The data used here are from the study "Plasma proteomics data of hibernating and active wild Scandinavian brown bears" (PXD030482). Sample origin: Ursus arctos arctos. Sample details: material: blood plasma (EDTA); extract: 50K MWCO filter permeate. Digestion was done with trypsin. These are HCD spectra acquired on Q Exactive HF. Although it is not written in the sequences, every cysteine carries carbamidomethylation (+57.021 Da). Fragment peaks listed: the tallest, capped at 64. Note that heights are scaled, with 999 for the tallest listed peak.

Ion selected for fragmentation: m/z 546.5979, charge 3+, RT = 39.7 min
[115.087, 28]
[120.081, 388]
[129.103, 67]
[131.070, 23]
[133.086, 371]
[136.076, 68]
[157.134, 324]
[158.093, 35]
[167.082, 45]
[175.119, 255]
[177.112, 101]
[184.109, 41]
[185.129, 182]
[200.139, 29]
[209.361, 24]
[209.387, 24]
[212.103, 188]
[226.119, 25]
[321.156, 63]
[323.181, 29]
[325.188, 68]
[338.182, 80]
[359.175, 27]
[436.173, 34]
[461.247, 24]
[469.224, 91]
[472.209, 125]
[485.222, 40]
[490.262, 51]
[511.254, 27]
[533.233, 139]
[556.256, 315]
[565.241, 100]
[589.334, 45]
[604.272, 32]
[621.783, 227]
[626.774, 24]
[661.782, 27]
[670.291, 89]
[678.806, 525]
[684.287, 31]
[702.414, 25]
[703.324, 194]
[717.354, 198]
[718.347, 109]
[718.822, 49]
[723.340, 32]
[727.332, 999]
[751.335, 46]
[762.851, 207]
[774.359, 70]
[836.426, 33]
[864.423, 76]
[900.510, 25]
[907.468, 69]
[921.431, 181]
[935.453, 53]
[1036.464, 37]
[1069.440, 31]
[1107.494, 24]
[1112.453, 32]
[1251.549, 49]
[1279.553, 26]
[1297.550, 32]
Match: IAPNLADFAFSMYR with a sodium ion in place of a proton (+21.982 Da); the site is not settled
ID confidence: fairly high
Alternative assignments: none
Observed mass: 1636.772 Da
Fragment ions: immonium F 120.081 | immonium Y 136.076 | a2 157.134 | y1-NH3 158.093 | y1 175.119 | internal PN-CO 184.109 | b2 185.129 | internal PN 212.103 | y2-NH3 321.156 | internal PNL 325.188 | y2 338.182 | y3 469.224 | y12+++ 485.222 | internal PNLAD(na) 533.233 | y4 556.256 | y9++ 565.241 | y10++ 621.783 | y11-NH3++ 670.291 | y11++ 678.806 | y5 703.324 | b7 717.354 | y12-NH3++ 718.822 | y12++ 727.332 | y13++ 762.851 | y6 774.359 | a8 836.426 | b8 864.423 | a9 907.468 | y7 921.431 | b9 935.453 | y9-NH3 1112.453